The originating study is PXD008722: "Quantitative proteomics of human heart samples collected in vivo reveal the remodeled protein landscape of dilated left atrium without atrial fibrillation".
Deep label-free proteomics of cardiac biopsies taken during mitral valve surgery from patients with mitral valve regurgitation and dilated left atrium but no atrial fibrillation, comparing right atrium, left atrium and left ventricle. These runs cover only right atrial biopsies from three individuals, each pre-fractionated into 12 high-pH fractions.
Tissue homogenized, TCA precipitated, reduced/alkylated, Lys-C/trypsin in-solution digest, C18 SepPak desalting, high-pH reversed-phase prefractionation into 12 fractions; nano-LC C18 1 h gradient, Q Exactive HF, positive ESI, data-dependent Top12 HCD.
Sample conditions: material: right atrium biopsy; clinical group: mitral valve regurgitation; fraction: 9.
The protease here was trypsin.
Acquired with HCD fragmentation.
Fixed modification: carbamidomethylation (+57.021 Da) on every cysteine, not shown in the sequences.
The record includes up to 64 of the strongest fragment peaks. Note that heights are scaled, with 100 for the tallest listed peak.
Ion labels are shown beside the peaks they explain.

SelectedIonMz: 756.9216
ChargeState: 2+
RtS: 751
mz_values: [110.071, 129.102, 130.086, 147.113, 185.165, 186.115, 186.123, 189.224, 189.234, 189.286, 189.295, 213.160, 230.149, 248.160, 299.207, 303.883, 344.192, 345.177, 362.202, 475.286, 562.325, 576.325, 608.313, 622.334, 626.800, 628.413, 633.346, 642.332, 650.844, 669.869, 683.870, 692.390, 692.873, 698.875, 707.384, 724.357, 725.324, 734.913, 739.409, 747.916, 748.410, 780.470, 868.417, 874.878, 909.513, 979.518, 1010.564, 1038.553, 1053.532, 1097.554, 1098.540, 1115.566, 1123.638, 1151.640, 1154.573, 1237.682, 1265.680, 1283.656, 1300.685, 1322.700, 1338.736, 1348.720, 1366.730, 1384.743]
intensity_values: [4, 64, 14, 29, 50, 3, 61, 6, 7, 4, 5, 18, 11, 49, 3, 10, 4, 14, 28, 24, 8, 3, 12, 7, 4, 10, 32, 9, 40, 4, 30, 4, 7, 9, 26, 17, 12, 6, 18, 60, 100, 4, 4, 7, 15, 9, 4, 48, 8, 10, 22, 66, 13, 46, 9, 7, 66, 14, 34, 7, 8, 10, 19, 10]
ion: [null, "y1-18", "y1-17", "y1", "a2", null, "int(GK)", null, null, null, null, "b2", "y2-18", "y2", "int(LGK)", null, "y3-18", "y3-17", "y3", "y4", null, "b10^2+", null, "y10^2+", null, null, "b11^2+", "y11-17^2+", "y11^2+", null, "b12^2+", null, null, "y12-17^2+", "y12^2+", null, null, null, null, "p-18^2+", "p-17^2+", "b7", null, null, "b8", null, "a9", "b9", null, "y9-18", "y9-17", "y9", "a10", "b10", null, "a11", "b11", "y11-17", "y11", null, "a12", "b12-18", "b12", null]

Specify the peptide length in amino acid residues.
Peptide length = 13 residues.

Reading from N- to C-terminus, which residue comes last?
Lysine (K)

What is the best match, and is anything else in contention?
VLGKPRQ[+0.9840]EELNTK (almost certain, 98%)